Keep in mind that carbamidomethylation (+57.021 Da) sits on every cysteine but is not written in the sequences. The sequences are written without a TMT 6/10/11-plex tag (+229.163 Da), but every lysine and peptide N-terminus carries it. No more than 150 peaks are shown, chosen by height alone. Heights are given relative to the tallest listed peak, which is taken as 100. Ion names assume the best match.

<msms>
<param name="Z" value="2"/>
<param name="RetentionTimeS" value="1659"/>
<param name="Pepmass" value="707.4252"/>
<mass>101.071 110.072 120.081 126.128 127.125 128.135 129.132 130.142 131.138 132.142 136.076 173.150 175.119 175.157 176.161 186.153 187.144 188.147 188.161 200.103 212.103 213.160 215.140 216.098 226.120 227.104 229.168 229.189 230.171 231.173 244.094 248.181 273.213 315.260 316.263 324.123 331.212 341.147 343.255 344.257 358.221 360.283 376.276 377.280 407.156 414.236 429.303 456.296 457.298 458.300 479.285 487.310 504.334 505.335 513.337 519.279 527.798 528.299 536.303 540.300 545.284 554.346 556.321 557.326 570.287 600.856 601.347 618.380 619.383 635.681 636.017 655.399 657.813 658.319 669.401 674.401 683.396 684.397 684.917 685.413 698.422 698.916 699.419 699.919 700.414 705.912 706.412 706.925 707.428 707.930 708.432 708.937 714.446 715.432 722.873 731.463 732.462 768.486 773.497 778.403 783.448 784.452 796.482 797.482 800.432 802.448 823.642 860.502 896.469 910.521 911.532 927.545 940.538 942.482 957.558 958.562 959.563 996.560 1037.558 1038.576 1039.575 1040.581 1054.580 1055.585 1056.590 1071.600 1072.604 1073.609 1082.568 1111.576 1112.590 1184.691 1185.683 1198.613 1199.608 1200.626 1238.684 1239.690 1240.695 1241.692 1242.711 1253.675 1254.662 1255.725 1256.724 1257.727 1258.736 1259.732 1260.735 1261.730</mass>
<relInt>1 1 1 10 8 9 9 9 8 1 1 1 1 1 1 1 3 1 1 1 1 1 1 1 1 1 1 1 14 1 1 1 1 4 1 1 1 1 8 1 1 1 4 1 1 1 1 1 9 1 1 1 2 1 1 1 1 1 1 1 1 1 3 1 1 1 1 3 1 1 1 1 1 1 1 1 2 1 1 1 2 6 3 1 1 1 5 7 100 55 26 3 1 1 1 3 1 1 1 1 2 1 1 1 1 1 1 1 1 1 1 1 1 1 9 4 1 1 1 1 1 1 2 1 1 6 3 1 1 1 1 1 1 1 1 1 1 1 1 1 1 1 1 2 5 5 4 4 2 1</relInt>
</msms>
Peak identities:
| m/z | ion |
|---|---|
| 101.07 | imm Q |
| 126.13 | reporter |
| 127.13 | reporter |
| 128.14 | reporter |
| 129.13 | reporter |
| 130.14 | reporter |
| 131.14 | reporter |
| 132.14 | reporter 13C |
| 212.10 | NP internal |
| 227.10 | PE internal |
| 230.17 | whole tag |
| 231.17 | whole tag 13C |
| 315.26 | a1 |
| 316.26 | a1 13C |
| 341.15 | NPE internal |
| 343.26 | b1 |
| 344.26 | b1 13C |
| 376.28 | y1 |
| 377.28 | y1 13C |
| 429.30 | a2 |
| 457.30 | b2 |
| 458.30 | b2 13C |
| 479.29 | y6++ |
| 487.31 | y2-NH3 |
| 504.33 | y2 |
| 505.34 | y2 13C |
| 527.80 | y7-NH3++ |
| 528.30 | y7-NH3++ 13C |
| 536.30 | y7++ |
| 554.35 | b3 |
| 601.35 | y3-NH3 |
| 618.38 | y3 |
| 619.38 | y3 13C |
| 655.40 | a4 |
| 683.40 | b4 |
| 684.40 | b4 13C |
| 698.42 | p-H2O++ |
| 698.92 | p-NH3++ |
| 699.42 | p-NH3++ 13C |
| 699.92 | p-NH3++ 13C2 |
| 707.43 | p++ |
| 707.93 | p++ 13C |
| 708.43 | p++ 13C2 |
| 708.94 | p++ 13C3 |
| 731.46 | y4 |
| 732.46 | y4 13C |
| 768.49 | a5 |
| 796.48 | b5 |
| 797.48 | b5 13C |
| 860.50 | y5 |
| 910.52 | b6 |
| 911.53 | b6 13C |
| 940.54 | y6-NH3 |
| 957.56 | y6 |
| 958.56 | y6 13C |
| 959.56 | y6 13C2 |
| 1038.58 | b7 |
| 1039.58 | b7 13C |
| 1040.58 | b7 13C2 |
| 1054.58 | y7-NH3 |
| 1055.59 | y7-NH3 13C |
| 1056.59 | y7-NH3 13C2 |
| 1071.60 | y7 |
| 1072.60 | y7 13C |
| 1073.61 | y7 13C2 |
Sequence: INPELNQK [99%]
Chemical formula: C57[13C]8H110N14[15N]2O18
Monoisotopic mass: 1412.8393 Da
Backbone bonds with an ion: 7 of 7
Measured neutral mass: 1412.836 Da
Stretches of unproven order: none

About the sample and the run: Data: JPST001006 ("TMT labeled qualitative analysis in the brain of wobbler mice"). Derived from Mus musculus. The study compares brain proteomes of wobbler mice, a model of amyotrophic lateral sclerosis (ALS), with wild-type littermates. Samples were TMT-labelled, pooled and fractionated at high pH; each run is one fraction of the pooled mixture. Conditions of this sample: material: brain; tmt mix: wobbler and wild type; fraction: 12. Cleaved with trypsin. The instrument was Q Exactive.